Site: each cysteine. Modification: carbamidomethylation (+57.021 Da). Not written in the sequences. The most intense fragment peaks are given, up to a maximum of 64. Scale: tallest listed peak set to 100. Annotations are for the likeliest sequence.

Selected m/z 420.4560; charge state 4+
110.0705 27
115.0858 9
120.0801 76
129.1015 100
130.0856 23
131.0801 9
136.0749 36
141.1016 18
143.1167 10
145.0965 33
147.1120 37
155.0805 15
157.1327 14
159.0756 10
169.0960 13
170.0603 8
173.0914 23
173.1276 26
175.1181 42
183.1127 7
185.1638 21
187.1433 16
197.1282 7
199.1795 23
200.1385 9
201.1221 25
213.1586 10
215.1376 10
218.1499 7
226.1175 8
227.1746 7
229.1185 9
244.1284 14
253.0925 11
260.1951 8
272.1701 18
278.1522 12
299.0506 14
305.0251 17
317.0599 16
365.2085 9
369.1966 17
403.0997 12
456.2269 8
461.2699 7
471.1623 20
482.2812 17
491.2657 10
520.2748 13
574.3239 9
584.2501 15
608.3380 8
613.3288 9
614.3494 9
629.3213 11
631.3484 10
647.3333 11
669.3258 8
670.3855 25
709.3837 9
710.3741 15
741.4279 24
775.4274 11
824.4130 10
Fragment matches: 147.1120: y1 +K, 218.1499: y2 +A, 461.2699: y4 +DK, 608.3380: y5 +F, 709.3837: y6 +T, 824.4130: y7 +D, 456.2269: y8²⁺ +S, 471.1623: b4, 584.2501: b5 +I, 129.1015: y1-H2O, 130.0856: y1-NH3, 200.1385: y2-H2O, 201.1221: y2-NH3, 155.0805: b2-CH4SO, 110.0705: Imm-H, 120.0801: Imm-F
ID: AM[+15.9949]HDIIASDTFDKAK
How sure: 75%
Not ruled out: AM[+15.9949]HDLIASDTFDKAK, 25%
I/L variants: identical fragment masses.

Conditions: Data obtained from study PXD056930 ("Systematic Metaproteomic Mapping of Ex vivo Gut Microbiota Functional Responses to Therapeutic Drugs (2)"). Sample conditions: organism: human gut metagenome; material: feces (ex vivo cultured gut microbiota). Digestion enzyme: trypsin. Acquisition: HCD on Orbitrap Exploris 480.